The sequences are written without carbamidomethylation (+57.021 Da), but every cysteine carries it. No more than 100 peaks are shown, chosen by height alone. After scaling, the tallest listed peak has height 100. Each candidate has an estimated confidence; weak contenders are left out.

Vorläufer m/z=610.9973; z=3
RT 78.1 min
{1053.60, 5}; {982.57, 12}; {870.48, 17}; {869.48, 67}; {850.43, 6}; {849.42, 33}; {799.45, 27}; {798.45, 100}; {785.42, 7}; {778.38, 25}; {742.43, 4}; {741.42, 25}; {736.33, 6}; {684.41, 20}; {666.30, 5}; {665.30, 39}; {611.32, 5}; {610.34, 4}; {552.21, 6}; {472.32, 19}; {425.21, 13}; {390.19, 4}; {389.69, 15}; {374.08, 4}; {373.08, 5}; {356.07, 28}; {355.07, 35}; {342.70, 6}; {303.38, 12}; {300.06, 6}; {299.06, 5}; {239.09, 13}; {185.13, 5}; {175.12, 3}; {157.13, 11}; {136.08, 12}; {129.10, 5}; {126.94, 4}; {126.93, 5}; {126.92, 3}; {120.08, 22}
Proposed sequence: M[Oxidation]ADAFLLAIAGGPDLLAR (confidence 99%)
Mods: oxidation on M1
Elemental formula: C82H135N21O24S
Monoisotopic mass: 1829.9710 Da
Share of listed intensity explained: 72%
Cleavages seen: 10 of 17
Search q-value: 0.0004
Fragment assignments:
m/z 120.08: immonium F
m/z 157.13: LA-CO internal
m/z 175.12: y1
m/z 185.13: LA internal
m/z 342.70: y6++
m/z 472.32: y4
m/z 552.21: b5
m/z 665.30: b6
m/z 666.30: b6 13C
m/z 684.41: y6
m/z 741.42: y7
m/z 742.43: y7 13C
m/z 778.38: b7
m/z 785.42: b8-CH4SO
m/z 798.45: y8
m/z 799.45: y8 13C
m/z 849.42: b8
m/z 850.43: b8 13C
m/z 869.48: y9
m/z 870.48: y9 13C
m/z 982.57: y10
m/z 1053.60: y11

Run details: The protease used was trypsin. These are HCD spectra.